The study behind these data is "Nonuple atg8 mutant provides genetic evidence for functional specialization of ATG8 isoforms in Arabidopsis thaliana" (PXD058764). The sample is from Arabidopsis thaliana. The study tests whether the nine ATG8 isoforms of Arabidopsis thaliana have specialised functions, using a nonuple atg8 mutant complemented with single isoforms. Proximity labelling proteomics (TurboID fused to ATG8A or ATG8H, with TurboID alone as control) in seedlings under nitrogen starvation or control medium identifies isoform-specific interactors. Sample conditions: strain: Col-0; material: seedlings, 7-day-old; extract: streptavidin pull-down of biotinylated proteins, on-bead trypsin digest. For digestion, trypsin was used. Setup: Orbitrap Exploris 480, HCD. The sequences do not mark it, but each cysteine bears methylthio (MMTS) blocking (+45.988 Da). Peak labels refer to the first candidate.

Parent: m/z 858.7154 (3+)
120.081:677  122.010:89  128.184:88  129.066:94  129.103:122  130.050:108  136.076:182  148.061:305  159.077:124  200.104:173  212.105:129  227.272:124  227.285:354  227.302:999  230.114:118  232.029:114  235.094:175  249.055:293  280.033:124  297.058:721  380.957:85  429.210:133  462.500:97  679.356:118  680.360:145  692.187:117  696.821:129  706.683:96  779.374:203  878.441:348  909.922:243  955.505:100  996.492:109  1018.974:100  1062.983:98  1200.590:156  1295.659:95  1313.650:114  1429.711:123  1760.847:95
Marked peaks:
148.061: y1 +E
297.058: y2 +C
159.077: b2 +TG
230.114: b3 +A
429.210: b5 +QA
679.356: b7 +IH
996.492: b10 +PGY
1200.590: b12 +GF
909.922: b18²⁺
1018.974: b20²⁺ +FA
130.050: y1-H2O
212.105: b3-H2O
1295.659: b13-H2O
129.066: internal-GA
200.104: internal-AQ
120.081: imm F
136.076: imm Y
Ranking:
  TGAQAIHPGYGFLSESSDFAQLCE (prob. 90%)
Modifications: only the fixed ones
Calculated mass: 2573.1203 Da
Precursor error: +1.6 ppm
Intensity explained: 46%
Backbone bonds with an ion: 10 of 23
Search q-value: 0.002
Residues whose order the peaks leave open: T1-G2, Q4-A5, I6-H7, P8-Y10, G11-F12, L13-D18, F19-A20, Q21-L22